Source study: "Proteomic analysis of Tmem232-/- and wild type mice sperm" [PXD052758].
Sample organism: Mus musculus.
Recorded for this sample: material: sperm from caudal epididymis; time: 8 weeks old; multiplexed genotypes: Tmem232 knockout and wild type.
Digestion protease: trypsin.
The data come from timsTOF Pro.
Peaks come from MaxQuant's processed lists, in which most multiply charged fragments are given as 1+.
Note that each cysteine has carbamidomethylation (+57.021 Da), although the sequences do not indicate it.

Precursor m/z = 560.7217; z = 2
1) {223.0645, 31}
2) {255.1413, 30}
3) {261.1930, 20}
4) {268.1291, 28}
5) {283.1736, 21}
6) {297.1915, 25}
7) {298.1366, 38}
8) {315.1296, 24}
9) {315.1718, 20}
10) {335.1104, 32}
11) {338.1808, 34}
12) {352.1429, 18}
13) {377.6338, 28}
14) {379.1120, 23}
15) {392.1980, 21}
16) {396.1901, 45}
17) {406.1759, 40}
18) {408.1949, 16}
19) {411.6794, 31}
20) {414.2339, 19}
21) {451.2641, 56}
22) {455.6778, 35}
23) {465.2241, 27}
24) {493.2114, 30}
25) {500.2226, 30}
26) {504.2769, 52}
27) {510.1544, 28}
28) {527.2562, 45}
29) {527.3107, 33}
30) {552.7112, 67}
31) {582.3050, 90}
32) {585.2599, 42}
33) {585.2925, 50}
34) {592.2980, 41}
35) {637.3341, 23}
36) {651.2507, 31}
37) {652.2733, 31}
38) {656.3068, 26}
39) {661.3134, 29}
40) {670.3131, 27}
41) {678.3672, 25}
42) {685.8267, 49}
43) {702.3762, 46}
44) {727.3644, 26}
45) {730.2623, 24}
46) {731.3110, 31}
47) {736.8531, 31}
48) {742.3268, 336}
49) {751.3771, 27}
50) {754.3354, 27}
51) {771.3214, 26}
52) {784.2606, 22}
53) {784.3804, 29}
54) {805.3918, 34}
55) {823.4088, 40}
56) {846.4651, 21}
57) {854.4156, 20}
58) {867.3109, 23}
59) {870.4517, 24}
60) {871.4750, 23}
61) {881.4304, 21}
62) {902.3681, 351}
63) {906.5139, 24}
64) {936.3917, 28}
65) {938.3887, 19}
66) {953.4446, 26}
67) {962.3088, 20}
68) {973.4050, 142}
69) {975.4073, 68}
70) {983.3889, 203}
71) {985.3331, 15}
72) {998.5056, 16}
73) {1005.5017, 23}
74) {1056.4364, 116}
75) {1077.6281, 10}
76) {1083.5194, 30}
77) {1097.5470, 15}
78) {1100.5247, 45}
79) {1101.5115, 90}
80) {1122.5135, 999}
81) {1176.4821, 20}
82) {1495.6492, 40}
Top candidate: M(ox)ACCMLYR (very high, 99%)
Elemental formula: C44H73N13O13S4; Theoretical neutral mass: 1119.4334 Da; Mass error: -4.0 ppm; Order taken from the database: Y7-R8
Marked peaks: 338.1808 -> y(2)+, 379.1120 -> b(3)+, 408.1949 -> internal MLY, 451.2641 -> y(3)+, 582.3050 -> y(4)+, 742.3268 -> y(5)+, 902.3681 -> y(6)+, 973.4050 -> y(7)+